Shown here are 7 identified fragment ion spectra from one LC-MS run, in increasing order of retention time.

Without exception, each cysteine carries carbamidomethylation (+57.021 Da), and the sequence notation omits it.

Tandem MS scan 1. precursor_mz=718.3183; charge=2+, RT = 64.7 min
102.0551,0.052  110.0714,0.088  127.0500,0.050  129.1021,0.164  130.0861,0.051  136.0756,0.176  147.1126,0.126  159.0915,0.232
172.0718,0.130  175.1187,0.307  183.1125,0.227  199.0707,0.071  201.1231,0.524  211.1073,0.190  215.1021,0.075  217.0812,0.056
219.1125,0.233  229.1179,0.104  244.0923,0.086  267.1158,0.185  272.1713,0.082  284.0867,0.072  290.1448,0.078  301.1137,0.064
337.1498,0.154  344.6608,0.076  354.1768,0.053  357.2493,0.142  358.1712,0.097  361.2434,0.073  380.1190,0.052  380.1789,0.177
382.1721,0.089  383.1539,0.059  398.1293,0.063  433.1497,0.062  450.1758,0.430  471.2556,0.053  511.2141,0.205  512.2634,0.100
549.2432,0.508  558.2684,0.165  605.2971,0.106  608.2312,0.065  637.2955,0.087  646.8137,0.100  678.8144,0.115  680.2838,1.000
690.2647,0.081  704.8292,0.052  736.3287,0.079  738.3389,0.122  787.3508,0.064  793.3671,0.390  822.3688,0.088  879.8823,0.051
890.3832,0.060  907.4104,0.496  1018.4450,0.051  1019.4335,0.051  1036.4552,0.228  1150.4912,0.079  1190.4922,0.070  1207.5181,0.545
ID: EVGNDQIMVCDR
Reliability: fairly confident
Modifications: only the fixed ones
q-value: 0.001
Peaks accounted for: 102.06 -> a1; 172.07 -> internal GN; 175.12 -> y1; 201.12 -> a2; 211.11 -> b2-H2O; 229.12 -> b2; 244.09 -> internal DQ; 290.14 -> y2; 382.17 -> b4-H2O; 383.15 -> b4-NH3; 433.15 -> y3-NH3; 450.18 -> y3; 549.24 -> y4; 680.28 -> y5; 738.34 -> b7-H2O; 793.37 -> y6; 1018.45 -> y8-H2O; 1019.43 -> y8-NH3; 1036.46 -> y8; 1150.49 -> y9; 1190.49 -> y10-NH3; 1207.52 -> y10

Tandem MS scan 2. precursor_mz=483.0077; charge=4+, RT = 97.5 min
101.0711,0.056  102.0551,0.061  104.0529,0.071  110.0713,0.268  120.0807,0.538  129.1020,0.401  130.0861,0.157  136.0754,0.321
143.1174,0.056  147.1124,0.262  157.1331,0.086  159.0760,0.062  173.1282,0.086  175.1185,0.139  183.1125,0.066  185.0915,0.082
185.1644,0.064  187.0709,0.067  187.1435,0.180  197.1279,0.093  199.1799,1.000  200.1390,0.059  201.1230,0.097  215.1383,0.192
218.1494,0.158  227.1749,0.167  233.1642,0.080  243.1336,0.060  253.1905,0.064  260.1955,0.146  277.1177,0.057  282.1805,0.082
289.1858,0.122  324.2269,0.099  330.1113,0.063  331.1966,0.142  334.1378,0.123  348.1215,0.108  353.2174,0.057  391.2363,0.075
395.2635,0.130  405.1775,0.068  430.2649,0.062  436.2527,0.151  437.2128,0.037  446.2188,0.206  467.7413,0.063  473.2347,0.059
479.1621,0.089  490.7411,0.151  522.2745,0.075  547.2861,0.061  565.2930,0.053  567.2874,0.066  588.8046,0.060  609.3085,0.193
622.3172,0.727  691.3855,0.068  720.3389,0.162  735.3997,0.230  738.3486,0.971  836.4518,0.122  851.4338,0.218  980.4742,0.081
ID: HKVDSPSGTALTLGEFAAK
Reliability: confident
Modifications: none
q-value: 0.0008
Peaks accounted for: 102.06 -> imm E; 110.07 -> imm H; 120.08 -> imm F; 129.10 -> y1-H2O; 130.09 -> y1-NH3; 147.11 -> y1; 200.14 -> y2-H2O; 201.12 -> y2-NH3; 218.15 -> y2; 289.19 -> y3; 334.14 -> internal GEF; 405.18 -> internal GEFA; 436.25 -> y4; 446.22 -> b9-H2O++; 490.74 -> b10++; 547.29 -> b11++; 565.29 -> y5; 567.29 -> b5; 588.80 -> b12-H2O++; 622.32 -> y6; 735.40 -> y7; 836.45 -> y8; 980.47 -> b10

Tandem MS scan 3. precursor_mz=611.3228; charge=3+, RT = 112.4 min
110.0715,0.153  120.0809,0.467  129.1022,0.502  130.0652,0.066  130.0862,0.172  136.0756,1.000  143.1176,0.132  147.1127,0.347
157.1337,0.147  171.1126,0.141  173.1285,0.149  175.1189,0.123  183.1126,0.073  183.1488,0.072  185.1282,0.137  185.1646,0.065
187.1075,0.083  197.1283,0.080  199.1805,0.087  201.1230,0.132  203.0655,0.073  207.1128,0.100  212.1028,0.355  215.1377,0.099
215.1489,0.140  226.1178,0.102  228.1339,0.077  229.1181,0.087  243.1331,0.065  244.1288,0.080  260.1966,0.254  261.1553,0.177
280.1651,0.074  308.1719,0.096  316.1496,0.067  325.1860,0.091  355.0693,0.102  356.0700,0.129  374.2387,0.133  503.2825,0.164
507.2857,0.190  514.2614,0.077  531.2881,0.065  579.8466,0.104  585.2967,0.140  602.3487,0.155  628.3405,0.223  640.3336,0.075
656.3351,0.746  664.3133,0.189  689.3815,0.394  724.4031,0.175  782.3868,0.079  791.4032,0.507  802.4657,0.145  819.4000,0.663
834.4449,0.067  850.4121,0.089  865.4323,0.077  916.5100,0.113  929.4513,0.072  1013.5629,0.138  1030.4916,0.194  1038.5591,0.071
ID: DRIEAAYPNISVELNK
Reliability: confident
Modifications: none
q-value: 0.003
Peaks accounted for: 129.10 -> y1-H2O; 130.09 -> y1-NH3; 136.08 -> imm Y; 147.11 -> y1; 173.13 -> internal IS-CO; 183.11 -> internal IS-H2O; 187.11 -> internal SV; 201.12 -> internal IS; 212.10 -> internal PN; 215.14 -> internal IE-CO; 228.13 -> internal NI; 229.12 -> internal VE; 243.13 -> internal IE; 244.13 -> y2-NH3; 261.16 -> y2; 316.15 -> internal SVE; 325.19 -> internal PNI; 374.24 -> y3; 503.28 -> y4; 507.29 -> y9++; 514.26 -> b4; 585.30 -> b5; 602.35 -> y5; 628.34 -> a6; 640.33 -> internal PNISVE; 656.34 -> b6; 689.38 -> y6; 791.40 -> a7; 802.47 -> y7; 819.40 -> b7; 916.51 -> y8; 1013.56 -> y9; 1030.49 -> b9

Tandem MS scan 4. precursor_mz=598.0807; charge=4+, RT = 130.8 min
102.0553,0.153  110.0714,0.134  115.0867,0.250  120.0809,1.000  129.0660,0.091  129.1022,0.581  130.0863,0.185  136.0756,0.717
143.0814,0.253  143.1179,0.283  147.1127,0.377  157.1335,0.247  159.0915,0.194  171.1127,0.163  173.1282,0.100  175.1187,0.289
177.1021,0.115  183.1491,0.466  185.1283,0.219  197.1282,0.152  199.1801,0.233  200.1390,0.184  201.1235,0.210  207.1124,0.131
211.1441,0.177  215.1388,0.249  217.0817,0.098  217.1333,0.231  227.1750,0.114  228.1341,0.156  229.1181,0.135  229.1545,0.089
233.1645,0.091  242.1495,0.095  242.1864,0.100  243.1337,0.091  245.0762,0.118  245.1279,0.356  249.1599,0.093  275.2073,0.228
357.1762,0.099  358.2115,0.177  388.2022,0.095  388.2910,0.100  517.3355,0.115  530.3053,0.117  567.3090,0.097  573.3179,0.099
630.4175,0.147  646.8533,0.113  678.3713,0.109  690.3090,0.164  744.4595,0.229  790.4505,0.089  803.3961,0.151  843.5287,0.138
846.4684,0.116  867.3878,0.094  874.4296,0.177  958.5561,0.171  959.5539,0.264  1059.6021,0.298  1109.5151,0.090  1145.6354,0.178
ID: FPIPGKEDYIAVTDVNLEIKK
Reliability: confident
Modifications: none
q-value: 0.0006
Peaks accounted for: 102.06 -> imm E; 120.08 -> imm F; 129.10 -> y1-H2O; 130.09 -> y1-NH3; 136.08 -> imm Y; 147.11 -> y1; 217.13 -> a2; 245.13 -> b2; 275.21 -> y2; 357.18 -> internal NLE; 358.21 -> b3; 388.29 -> y3; 517.34 -> y4; 530.31 -> y9++; 630.42 -> y5; 690.31 -> internal PGKEDY; 744.46 -> y6; 843.53 -> y7; 958.56 -> y8; 1059.60 -> y9

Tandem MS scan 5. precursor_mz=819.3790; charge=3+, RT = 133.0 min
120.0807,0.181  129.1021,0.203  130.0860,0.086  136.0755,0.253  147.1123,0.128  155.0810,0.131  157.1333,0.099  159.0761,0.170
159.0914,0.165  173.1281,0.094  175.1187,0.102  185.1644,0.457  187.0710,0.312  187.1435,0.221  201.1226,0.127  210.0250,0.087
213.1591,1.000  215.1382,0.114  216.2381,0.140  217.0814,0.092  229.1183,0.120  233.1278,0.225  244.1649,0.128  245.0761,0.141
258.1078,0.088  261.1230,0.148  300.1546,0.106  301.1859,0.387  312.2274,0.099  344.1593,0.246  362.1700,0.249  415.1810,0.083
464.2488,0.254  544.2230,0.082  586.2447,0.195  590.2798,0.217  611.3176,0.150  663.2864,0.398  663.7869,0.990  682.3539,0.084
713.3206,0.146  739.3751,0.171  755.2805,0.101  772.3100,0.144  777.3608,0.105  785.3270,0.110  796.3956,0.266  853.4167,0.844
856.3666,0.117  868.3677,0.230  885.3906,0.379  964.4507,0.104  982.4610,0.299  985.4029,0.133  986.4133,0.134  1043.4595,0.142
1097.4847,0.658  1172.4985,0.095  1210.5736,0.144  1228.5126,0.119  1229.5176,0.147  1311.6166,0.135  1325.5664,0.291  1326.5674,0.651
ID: DALDENNLPYTIDEGGGAFYGPK
Reliability: confident
Modifications: none
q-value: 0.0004
Peaks accounted for: 120.08 -> imm F; 129.10 -> y1-H2O; 130.09 -> y1-NH3; 136.08 -> imm Y; 147.11 -> y1; 155.08 -> internal GP; 159.08 -> a2; 187.07 -> b2; 187.14 -> internal TI-CO; 201.12 -> internal LD-CO; 215.14 -> internal TI; 217.08 -> internal DE-CO; 229.12 -> internal LD; 233.13 -> internal PY-CO; 244.16 -> y2; 245.08 -> internal DE; 261.12 -> internal PY; 300.15 -> b3; 301.19 -> y3; 344.16 -> internal PYT-H2O; 362.17 -> internal PYT; 415.18 -> b4; 464.25 -> y4; 544.22 -> b5; 590.28 -> internal PYTID; 611.32 -> y5; 682.35 -> y6; 739.38 -> y7; 755.28 -> b7-NH3; 772.31 -> b7; 777.36 -> y15-H2O++; 796.40 -> y8; 853.42 -> y9; 868.37 -> b8-NH3; 885.39 -> b8; 1097.48 -> y11; 1210.57 -> y12; 1229.52 -> b11-NH3; 1311.62 -> y13

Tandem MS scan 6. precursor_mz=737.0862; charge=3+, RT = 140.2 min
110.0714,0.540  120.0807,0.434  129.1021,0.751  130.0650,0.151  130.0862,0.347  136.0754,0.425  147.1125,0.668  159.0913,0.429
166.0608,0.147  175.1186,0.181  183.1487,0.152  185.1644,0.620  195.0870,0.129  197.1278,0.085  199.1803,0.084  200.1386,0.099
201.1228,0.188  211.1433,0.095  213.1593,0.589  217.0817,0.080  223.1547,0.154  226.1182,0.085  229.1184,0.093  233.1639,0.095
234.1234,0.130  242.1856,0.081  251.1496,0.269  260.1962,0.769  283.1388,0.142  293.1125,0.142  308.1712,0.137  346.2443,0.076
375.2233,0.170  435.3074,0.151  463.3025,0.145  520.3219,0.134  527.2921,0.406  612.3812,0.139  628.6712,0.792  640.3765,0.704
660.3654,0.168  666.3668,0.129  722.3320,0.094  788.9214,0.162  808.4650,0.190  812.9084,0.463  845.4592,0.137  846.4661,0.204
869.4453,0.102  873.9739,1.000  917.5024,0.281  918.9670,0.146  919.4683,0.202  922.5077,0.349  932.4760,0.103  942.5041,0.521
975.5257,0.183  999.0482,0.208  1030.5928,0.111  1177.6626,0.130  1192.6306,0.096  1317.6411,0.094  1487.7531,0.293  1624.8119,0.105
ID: LVIHGLVERPLIFTMDDLK
Reliability: confident
Modifications: none
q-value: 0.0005
Peaks accounted for: 110.07 -> imm H; 120.08 -> imm F; 129.10 -> y1-H2O; 130.09 -> y1-NH3; 147.11 -> y1; 183.15 -> internal PL-CO; 185.16 -> a2; 195.09 -> internal HG; 201.12 -> internal VE-CO; 211.14 -> internal PL; 213.16 -> b2; 223.15 -> internal IH-CO; 229.12 -> internal VE; 242.19 -> y2-H2O; 251.15 -> internal IH; 260.20 -> y2; 308.17 -> internal IHG; 375.22 -> y3; 435.31 -> a4; 463.30 -> b4; 520.32 -> b5; 628.67 -> y16+++; 666.37 -> y17+++; 722.33 -> y6; 788.92 -> y13++; 845.46 -> y14++; 873.97 -> y15++; 942.50 -> y16++; 975.53 -> b17++; 999.05 -> y17++; 1192.63 -> y10

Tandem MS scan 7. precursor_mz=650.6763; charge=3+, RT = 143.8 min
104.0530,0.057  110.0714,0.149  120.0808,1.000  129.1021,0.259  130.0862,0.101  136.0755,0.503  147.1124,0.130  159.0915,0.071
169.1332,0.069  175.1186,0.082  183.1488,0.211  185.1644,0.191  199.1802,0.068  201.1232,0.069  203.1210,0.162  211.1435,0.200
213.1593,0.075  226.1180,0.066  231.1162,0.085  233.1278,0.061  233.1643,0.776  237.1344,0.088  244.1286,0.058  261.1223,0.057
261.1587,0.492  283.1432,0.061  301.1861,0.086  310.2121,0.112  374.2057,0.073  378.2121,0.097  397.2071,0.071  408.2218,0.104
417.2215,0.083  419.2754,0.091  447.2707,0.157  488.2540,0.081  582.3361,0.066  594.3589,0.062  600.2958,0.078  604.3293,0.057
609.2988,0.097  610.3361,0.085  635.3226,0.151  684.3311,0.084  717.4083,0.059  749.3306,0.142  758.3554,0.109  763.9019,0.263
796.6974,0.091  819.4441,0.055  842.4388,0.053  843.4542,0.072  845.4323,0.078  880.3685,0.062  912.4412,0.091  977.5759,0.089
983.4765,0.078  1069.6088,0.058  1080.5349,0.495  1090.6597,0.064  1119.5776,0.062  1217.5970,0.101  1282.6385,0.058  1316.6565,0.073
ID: LFYPIVHPALDFEFNK
Reliability: confident
Modifications: none
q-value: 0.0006
Peaks accounted for: 110.07 -> imm H; 120.08 -> imm F; 129.10 -> y1-H2O; 130.09 -> y1-NH3; 136.08 -> imm Y; 147.11 -> y1; 183.15 -> internal PI-CO; 185.16 -> internal IV-CO; 211.14 -> internal PI; 213.16 -> internal IV; 233.13 -> internal YP-CO; 233.16 -> a2; 237.13 -> internal VH; 244.13 -> y2-NH3; 261.12 -> internal YP; 261.16 -> b2; 310.21 -> internal PIV; 374.21 -> internal YPI; 397.21 -> internal PALD; 408.22 -> y3; 447.27 -> internal PIVH; 600.30 -> y10-H2O++; 609.30 -> y10++; 684.33 -> y5; 763.90 -> y13++; 845.43 -> b14++; 912.44 -> y7; 983.48 -> y8; 1080.53 -> y9; 1217.60 -> y10; 1316.66 -> y11

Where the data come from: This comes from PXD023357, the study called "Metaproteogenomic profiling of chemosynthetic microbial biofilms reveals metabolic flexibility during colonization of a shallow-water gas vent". Digestion: trypsin.